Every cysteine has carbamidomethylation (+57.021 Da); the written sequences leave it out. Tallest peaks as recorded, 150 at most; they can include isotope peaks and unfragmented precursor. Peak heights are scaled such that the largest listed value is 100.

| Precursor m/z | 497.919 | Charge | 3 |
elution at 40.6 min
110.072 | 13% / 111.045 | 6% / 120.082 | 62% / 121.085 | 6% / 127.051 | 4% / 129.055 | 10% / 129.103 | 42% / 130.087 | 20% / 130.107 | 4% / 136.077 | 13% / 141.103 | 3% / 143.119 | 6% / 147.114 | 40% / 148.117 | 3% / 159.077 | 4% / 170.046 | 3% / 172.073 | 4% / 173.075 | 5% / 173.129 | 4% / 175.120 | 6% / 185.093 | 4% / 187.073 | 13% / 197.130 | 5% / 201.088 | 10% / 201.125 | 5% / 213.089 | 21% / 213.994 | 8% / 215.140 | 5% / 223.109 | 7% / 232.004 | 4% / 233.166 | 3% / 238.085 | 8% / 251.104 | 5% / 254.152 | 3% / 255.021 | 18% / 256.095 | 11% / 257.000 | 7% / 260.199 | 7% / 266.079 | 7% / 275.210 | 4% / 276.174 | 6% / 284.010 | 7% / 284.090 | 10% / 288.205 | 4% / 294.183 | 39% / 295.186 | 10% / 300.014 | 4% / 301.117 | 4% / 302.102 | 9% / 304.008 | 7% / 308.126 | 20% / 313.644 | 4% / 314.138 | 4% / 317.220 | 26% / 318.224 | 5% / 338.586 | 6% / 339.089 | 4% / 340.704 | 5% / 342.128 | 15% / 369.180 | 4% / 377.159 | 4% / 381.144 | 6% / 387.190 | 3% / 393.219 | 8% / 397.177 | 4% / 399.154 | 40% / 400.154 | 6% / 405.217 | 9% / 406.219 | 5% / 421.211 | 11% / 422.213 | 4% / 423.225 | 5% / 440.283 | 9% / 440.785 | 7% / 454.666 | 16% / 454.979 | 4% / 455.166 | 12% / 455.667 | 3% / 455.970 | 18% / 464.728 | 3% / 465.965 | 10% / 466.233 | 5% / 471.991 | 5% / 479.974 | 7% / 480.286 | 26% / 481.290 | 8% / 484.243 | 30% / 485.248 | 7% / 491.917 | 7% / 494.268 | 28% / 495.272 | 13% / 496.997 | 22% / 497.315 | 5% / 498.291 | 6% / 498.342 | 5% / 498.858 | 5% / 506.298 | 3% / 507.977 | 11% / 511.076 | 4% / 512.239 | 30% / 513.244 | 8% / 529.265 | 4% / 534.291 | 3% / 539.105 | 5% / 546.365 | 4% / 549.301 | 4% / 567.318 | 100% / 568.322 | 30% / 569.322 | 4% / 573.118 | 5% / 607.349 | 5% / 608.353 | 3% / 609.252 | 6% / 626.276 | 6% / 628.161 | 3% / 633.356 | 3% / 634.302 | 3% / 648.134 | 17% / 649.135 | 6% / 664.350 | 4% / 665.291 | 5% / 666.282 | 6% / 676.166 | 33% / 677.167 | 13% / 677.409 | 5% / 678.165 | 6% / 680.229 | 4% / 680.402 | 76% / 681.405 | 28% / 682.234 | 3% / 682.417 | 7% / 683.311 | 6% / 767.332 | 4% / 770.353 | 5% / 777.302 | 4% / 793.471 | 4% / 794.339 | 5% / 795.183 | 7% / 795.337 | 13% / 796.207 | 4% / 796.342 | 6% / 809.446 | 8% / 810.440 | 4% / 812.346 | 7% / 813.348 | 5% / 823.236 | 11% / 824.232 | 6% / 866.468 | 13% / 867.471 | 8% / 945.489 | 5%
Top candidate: PDEGLNGEISYGIK (99%)
Theoretical neutral mass: 1490.7253 Da
Intensity explained: 50%
Bonds covered: 12 of 13
Observed mass: 1490.735 Da
Order not shown by the fragments: P1-D2
Fragment assignments: 567.318 y5; 680.402 y6; 129.103 y1-H2O; 399.154 b4; 147.114 y1; 568.322 y5 M+1; 484.243 a5; 512.239 b5; 681.405 y6 M+1; 317.220 y3; 480.286 y4; 213.089 b2; 130.087 y1-NH3; 308.126 internal-SYG; 342.128 b3; 136.077 imm Y; 187.073 internal-EG; 866.468 y8; 421.211 internal-ISYG; 284.090 internal-DEG-H2O; 302.102 internal-DEG; 809.446 y7; 513.244 b5 M+1; 867.471 y8 M+1; 481.290 y4 M+1; 812.346 b8; 485.248 a5 M+1; 223.109 internal-SY-CO; 491.917 precursor-H2O^3+; 260.199 y2; 400.154 b4 M+1; 381.144 b4-H2O; 609.252 b6-NH3; 666.282 b7-NH3; 665.291 b7-H2O; 251.104 internal-SY; 794.339 b8-H2O; 340.704 y6^2+; 201.125 internal-IS; 318.224 y3 M+1; 813.348 b8 M+1; 159.077 internal-EG-CO; 185.093 a2; 569.322 y5 M+2; 422.213 internal-ISYG M+1; 549.301 y5-H2O; 130.107 y1-H2O M+1; 301.117 internal-NGE; 173.129 internal-IS-CO; 314.138 a3; 172.073 internal-NG; 148.117 y1 M+1; 387.190 internal-GEIS

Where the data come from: In terms of species, the sample is from Homo sapiens. Frag. method: HCD.